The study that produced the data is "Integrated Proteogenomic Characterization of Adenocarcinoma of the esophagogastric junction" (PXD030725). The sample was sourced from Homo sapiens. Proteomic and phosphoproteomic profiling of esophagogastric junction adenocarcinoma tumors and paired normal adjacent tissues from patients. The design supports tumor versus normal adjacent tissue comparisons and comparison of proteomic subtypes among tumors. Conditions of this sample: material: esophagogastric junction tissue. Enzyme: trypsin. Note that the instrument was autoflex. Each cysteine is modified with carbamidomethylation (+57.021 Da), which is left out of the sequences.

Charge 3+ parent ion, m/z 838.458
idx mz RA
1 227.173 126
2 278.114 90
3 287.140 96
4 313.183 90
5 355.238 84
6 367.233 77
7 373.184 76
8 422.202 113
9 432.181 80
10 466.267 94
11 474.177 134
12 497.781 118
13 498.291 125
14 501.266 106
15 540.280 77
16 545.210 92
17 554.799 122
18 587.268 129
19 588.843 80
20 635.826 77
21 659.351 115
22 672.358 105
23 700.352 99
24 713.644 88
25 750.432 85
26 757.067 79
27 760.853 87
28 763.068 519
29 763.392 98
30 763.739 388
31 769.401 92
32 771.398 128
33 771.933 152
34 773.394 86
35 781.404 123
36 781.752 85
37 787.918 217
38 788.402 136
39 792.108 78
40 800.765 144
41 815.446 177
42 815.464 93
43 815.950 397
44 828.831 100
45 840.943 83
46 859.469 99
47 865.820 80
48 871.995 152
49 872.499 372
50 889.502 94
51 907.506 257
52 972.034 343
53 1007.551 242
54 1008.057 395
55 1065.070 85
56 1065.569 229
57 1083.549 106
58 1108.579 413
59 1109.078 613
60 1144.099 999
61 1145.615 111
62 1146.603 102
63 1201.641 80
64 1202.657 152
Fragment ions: y7 (750.432), y9 2+ (497.781), y10 2+ (554.799), y14 2+ (771.933), y15 2+ (815.446), y16 2+ (871.995), y17 2+ (907.506), y18 2+ (972.034), y19 2+ (1007.551), y20 2+ (1065.070), y21 2+ (1108.579), y22 2+ (1144.099), y22 3+ (763.068), y23 3+ (800.765), b2 (227.173), b7 (700.352), b8 (771.398), b4-H2O (367.233), a7 (672.358), internal PFAG (373.184), y19 2+ iso1 (1008.057), y21 2+ iso1 (1109.078)
Likeliest peptide: LLASDAEALSLLAHNPFAGRPPPR (confident, 99%)
Formula: C113H181N33O32
Calculated monoisotopic mass: 2512.3550 Da
Bonds covered: 13 of 23
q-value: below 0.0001
Protein's organism: Homo sapiens
Order not shown by the fragments: L11-H14, P16-F17, A18-R24